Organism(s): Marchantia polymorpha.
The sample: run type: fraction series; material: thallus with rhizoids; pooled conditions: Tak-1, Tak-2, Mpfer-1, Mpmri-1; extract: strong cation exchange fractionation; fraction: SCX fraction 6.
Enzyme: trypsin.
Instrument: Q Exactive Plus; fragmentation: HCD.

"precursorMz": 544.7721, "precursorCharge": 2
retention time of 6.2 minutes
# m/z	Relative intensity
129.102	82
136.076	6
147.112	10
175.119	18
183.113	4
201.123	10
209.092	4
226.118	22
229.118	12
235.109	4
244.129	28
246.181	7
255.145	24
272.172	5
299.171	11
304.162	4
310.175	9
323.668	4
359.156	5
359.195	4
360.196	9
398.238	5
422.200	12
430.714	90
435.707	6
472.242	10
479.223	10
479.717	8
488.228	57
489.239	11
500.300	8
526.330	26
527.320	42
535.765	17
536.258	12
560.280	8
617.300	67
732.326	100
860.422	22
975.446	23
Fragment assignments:
175.119	y1
304.162	y2
489.239	y4
560.280	y5
617.300	y6
732.326	y7
860.422	y8
430.714	y8^2+
975.446	y9
488.228	y9^2+
229.118	b2
472.242	b4
422.200	y8-17^2+
479.223	y9-18^2+
479.717	y9-17^2+
201.123	a2
535.765	p-18^2+
536.258	p-17^2+
244.129	int DK
359.156	int DKD
Suggested sequence: IDKDGANAER 0.99
Modified residues: none | Molecular formula: C43H73N15O18 | Calculated monoisotopic mass: 1087.5258 Da | Mass error: +3.5 ppm | Bonds covered: 8 of 9 | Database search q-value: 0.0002 | Protein's organism: Marchantia polymorpha | Measured neutral mass: 1087.530 Da | Order not fixed by the main ion series: N7-A8